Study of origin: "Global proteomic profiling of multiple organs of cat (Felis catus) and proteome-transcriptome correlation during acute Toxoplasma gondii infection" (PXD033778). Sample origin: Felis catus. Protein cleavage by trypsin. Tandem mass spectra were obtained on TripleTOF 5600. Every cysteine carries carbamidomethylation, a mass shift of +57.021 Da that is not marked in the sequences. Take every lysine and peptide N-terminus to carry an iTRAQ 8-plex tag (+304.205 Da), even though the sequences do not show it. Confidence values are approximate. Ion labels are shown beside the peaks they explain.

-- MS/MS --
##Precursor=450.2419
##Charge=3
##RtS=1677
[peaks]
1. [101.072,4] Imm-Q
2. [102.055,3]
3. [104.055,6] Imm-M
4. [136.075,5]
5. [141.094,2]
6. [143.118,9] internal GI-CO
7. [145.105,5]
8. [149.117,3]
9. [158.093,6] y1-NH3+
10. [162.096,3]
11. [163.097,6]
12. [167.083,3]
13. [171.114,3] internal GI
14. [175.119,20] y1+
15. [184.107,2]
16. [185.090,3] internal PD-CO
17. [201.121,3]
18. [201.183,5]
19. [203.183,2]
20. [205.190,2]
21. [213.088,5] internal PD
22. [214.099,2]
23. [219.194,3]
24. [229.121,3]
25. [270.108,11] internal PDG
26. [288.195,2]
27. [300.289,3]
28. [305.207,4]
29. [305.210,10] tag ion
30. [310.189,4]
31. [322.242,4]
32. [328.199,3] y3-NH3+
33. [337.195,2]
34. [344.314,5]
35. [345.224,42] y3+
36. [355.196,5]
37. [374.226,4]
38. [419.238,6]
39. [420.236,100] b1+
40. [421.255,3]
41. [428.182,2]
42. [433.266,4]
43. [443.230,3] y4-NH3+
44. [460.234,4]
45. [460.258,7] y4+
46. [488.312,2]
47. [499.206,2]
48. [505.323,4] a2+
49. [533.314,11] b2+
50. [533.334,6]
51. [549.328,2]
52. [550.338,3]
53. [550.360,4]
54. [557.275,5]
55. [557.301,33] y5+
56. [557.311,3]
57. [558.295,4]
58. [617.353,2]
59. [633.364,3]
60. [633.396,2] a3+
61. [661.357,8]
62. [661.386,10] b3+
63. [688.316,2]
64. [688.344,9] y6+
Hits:
1. DIQMPDGIR (0.99)
PTMs: only the fixed ones
Molecular formula: C50[13C]7H97N16[15N]O18S
Monoisotopic mass: 1347.7123 Da
Bond coverage: 7 of 8
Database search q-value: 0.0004
Taxon: Felis catus
Neutral mass: 1347.704 Da
Stretches of unproven order: G7-I8